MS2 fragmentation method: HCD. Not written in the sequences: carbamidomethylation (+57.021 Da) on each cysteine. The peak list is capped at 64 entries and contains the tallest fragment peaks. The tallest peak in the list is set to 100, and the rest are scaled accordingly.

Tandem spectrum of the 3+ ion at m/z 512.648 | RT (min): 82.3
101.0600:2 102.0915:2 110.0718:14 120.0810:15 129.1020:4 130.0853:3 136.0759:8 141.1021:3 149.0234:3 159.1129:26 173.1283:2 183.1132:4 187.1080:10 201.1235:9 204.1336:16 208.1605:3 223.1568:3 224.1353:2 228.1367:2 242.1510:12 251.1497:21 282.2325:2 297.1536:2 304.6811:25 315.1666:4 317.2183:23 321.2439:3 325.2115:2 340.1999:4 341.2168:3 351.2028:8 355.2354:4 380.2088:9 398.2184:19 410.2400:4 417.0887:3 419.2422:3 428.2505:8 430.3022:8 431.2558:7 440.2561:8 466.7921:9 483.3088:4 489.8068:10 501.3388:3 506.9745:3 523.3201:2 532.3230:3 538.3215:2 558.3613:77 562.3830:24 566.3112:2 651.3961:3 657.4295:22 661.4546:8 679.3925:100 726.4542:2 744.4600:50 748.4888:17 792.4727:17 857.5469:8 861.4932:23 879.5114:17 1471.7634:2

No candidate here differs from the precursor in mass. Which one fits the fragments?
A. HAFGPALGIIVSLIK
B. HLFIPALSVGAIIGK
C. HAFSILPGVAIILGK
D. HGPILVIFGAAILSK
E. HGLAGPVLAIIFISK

Candidate B. Matching the b and y ions to the spectrum gives 1 for A, 17 for B, 4 for C, 0 for D and 0 for E.

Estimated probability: 0.99
Assignments: b6 = 679.3925; y6 = 558.3613; y8 = 744.4600; y3^2 = 159.1129; b5^2 = 304.6811; y3 = 317.2183; b8-H2O = 861.4932; y7 = 657.4295; b2 = 251.1497; b3 = 398.2184; b7 = 792.4727; b8 = 879.5114; y2 = 204.1336; immonium F = 120.0810; immonium H = 110.0718; internal GAI = 242.1510; y2-NH3 = 187.1080; internal LS = 201.1235; b3-H2O = 380.2088; y4 = 430.3022; b8^2 = 440.2561; y9 = 857.5469; b8-H2O^2 = 431.2558; y1-H2O = 129.1020; internal SVGA = 315.1666; internal GAII = 355.2354; b6^2 = 340.1999; internal LS-H2O = 183.1132; y5 = 501.3388; internal VGAI = 341.2168; y1-NH3 = 130.0853; parent-NH3^3 = 506.9745; a2 = 223.1568; a6 = 651.3961; internal LS-CO = 173.1283; y8-H2O = 726.4542